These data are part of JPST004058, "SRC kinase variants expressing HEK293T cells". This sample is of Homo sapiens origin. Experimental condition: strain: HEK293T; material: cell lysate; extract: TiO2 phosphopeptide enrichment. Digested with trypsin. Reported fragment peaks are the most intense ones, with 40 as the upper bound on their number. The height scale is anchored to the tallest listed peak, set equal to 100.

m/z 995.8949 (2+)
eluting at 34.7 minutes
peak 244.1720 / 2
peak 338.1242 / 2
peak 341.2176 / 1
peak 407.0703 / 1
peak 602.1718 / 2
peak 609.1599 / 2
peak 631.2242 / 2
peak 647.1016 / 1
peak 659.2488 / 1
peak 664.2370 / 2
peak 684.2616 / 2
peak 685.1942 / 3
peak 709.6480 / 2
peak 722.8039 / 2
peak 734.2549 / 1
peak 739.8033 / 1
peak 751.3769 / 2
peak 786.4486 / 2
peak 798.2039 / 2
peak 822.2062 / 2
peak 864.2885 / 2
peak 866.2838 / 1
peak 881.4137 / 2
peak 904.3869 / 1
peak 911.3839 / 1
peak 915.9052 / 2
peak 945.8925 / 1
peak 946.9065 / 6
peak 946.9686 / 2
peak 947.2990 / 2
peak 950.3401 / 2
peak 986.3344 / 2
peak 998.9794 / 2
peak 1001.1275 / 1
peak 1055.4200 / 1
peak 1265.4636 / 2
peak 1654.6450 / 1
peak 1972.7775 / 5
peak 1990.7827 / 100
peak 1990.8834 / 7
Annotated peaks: precursor = 1990.7827 | precursor-H3PO4^2 = 946.9065 | y7 = 786.4486 | b2 = 338.1242 | b4 = 602.1718 | y3 = 341.2176 | b6-H3PO4 = 734.2549
Likeliest peptide: RT[Phospho]PS[Phospho]DDEEDNLFAPPK
Match confidence: 0.90
Modifications: phosphorylation on T2 and phosphorylation on S4 | Molecular formula: C78H121N21O36P2 | Share of listed intensity explained: 65% | Cleavages seen: 4 of 15 | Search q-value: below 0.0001 | Measured neutral mass: 1989.775 Da | Order taken from the database: R1-T2, P3-S4, D5-D9, N10-A13, P14-K16